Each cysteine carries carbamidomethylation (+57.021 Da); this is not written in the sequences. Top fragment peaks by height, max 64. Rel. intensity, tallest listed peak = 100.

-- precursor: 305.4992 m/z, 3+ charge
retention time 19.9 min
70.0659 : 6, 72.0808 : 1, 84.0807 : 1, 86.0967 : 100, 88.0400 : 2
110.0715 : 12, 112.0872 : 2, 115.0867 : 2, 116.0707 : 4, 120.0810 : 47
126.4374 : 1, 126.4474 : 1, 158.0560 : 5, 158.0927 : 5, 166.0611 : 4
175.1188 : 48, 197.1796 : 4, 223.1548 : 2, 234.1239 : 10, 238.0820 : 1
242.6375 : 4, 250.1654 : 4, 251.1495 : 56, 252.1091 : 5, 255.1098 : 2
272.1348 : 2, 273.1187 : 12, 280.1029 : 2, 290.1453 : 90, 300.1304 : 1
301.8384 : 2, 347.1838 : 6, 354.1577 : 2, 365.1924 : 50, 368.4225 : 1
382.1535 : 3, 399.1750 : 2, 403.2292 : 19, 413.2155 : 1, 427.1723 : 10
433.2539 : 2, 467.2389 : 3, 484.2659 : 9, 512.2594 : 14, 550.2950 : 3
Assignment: LHNFLDR - 99%
Mods: none | Elemental formula: C41H63N13O11 | Theoretical neutral mass: 913.4770 Da | Cleavages seen: 5 of 6 | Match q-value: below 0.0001 | Species: Sordaria macrospora | Precursor neutral mass: 913.476 Da | Order not shown by the fragments: L1-H2
Peak labels:
  86.10 Imm-L/I
  290.15 y2
  251.15 b2
  365.19 b3
  175.12 y1
  120.08 Imm-F
  403.23 y3
  512.26 b4
  110.07 Imm-H
  273.12 y2-NH3
  484.27 a4
  347.18 b3-H2O
  252.11 int(HN)
  158.09 y1-NH3
  550.30 y4
  112.09 Imm-R-NH3
  399.18 int(HNF)
  88.04 Imm-D
  272.13 y2-H2O
  223.15 a2

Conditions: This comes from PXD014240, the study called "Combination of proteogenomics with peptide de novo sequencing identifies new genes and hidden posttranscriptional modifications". In terms of species, the sample is from Sordaria macrospora. Proteogenomics study refining the genome annotation of the model fungus Sordaria macrospora by combining database searches, six-frame translation and de novo peptide sequencing. Wild-type mycelium was grown in different media (BMM, CM, SWG) and for different times (2 to 7 days) to cover developmental and physiological states, including detection of A-to-I RNA editing events. Recorded for this sample: strain: R19027 (wild type); genotype: wild type; genome: PRJNA391581; material: mycelium; time: 7 days; medium: BMM liquid medium; method: trypsin digestion, pH 8. enzyme=trypsin.